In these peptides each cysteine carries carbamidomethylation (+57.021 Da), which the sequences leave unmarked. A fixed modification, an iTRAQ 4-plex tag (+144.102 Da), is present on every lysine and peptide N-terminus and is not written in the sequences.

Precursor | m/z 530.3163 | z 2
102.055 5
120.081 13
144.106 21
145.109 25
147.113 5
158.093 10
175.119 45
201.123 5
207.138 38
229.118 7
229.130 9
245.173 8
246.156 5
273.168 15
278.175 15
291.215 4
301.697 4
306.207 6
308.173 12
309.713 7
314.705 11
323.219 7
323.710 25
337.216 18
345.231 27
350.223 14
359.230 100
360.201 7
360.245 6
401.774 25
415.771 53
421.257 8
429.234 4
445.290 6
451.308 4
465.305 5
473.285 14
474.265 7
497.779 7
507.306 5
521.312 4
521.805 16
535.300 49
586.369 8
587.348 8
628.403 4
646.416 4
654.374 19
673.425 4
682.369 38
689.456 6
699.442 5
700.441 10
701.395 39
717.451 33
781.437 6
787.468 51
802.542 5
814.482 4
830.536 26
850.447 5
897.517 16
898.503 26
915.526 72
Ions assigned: 175.119 (y1); 246.156 (y2); 474.265 (y4); 587.348 (y5); 700.441 (y6); 787.468 (y7); 273.168 (b1); 360.201 (b2); 473.285 (b3); 586.369 (b4); 701.395 (b5); 814.482 (b6); 158.093 (y1-NH3); 229.130 (y2-NH3); 245.173 (a1); 445.290 (a3); 521.312 (parent-H2O++); 521.805 (parent-NH3++); 429.234 (internal SLLD); 145.109 (whole tag)
Rank 1: QSLLDLAR - 0.99
Modified residues: only the fixed ones
Elemental formula: C43[13C]3H82N13[15N]O14
Mass error: -2.4 ppm
Share of listed intensity explained: 28%
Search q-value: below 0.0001
Protein's organism: Mus musculus
Residues the ladder does not order: none

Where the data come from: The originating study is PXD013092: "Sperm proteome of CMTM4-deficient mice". Species: Mus musculus. Recorded for this sample: material: sperm; itraq mix: Cmtm4 knockout and wild type. The digesting enzyme was trypsin. Mass spectrometer used: Q Exactive.